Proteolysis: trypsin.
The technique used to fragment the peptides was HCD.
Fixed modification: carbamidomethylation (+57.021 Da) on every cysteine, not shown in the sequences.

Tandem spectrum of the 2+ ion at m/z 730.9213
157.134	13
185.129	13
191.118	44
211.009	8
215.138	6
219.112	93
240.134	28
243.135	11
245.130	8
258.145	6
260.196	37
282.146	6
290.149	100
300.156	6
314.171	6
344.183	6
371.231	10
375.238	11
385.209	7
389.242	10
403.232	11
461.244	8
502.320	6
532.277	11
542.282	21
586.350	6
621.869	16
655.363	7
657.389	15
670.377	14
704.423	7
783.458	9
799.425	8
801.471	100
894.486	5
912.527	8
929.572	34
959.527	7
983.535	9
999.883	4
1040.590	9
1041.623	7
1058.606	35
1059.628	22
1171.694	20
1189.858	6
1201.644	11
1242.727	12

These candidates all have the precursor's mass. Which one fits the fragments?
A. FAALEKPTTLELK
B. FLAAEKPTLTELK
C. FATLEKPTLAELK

Which one? A, FAALEKPTTLELK.

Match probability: 0.99
Peak assignments: 260.196 (y_2); 389.242 (y_3); 502.320 (y_4); 704.423 (y_6); 801.471 (y_7); 929.572 (y_8); 1058.606 (y_9); 1171.694 (y_10); 586.350 (y_10^2); 1242.727 (y_11); 621.869 (y_11^2); 657.389 (y_12^2); 219.112 (b_2); 290.149 (b_3); 403.232 (b_4); 532.277 (b_5); 959.527 (b_9); 1201.644 (b_11); 371.231 (y_3-18); 783.458 (y_7-18); 912.527 (y_8-17); 1040.590 (y_9-18); 191.118 (a_2); 375.238 (a_4); 157.134 (internal AL-28); 185.129 (internal AL); 215.138 (internal TL); 240.134 (internal EK-18); 243.135 (internal LE); 258.145 (internal EK); 282.146 (internal PTT-18); 300.156 (internal PTT); 314.171 (internal ALE); 344.183 (internal TLE); 385.209 (internal AALE); 542.282 (internal PTTLE); 655.363 (internal PTTLEL)